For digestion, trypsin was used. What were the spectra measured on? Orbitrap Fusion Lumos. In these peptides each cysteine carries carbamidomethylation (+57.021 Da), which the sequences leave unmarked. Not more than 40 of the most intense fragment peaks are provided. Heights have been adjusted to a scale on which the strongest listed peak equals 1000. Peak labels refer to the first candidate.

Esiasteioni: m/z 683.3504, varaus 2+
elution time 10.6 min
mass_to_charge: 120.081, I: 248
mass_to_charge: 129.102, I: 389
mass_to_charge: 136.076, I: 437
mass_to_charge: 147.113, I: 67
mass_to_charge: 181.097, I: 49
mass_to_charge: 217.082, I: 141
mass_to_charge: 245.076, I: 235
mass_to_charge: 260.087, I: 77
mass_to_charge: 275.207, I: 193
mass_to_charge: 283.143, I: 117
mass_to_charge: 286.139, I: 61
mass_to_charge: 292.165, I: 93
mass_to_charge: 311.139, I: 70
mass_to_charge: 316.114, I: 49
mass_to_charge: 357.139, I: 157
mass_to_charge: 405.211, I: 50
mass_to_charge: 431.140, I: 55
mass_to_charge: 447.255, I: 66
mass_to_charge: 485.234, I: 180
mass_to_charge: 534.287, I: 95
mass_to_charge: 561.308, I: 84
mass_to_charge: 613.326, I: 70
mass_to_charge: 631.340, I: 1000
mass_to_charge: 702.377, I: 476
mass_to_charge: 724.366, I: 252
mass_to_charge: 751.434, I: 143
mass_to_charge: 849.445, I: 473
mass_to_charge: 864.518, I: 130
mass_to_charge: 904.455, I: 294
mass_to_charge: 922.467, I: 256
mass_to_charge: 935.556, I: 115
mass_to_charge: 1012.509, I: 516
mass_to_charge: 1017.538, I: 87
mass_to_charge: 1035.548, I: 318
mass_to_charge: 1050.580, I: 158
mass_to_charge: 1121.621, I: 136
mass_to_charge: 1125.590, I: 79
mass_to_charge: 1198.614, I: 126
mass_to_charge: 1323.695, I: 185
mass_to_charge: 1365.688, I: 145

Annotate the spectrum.
  147.113 y_1+
  275.207 y_2+
  751.434 y_6+
  864.518 y_7+
  935.556 y_8+
  1050.580 y_9+
  1121.621 y_10+
  561.308 y_10++
  245.076 b_2+
  316.114 b_3+
  431.140 b_4+
  129.102 y_1-H2O+
  217.082 a_2+
  1365.688 parent+
  136.076 immonium Y

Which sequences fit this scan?
DEADALYEALKK (prob. 0.99)

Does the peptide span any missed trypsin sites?
Yes, 1; the enzyme did not cut after K11.

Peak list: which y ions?
y1, y2, y6, y7, y8, y9 and y10.

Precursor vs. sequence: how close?
Referenced to the computed m/z of 683.3485, the error is +2.8 ppm.

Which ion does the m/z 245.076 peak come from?
The signal at m/z 245.076 is annotated b_2+: the first 2 residues (DE), charge 1+.